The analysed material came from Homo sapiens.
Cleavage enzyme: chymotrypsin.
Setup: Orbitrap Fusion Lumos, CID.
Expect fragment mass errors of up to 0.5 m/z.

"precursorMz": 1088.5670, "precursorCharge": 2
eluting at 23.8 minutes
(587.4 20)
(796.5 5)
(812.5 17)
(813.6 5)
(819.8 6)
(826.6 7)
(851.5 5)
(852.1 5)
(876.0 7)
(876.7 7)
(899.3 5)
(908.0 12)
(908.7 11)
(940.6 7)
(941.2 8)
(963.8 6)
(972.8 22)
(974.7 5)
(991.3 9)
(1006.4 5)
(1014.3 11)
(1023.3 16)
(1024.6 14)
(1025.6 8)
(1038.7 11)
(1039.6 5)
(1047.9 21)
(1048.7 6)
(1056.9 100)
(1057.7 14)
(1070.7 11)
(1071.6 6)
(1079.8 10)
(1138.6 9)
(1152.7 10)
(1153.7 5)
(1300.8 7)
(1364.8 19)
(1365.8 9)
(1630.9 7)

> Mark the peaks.
y7	812.5
y9	1024.6
y10	1138.6
y14	1630.9
b7	796.5
b9	1038.7
b10	1152.7
b12	1364.8
b15++	851.5
b16++	908.0
b17++	972.8
b18++	1023.3
parent-H2O++	1079.8
y7 isotope	813.6
y9 isotope	1025.6
b9 isotope	1039.6
b10 isotope	1153.7
b12 isotope	1365.8

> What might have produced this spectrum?
M[Oxidation]AAKKHLEINPDHSIIETL
ID confidence: 99%

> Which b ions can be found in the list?
b7, b9, b10, b12, b15, b16, b17 and b18.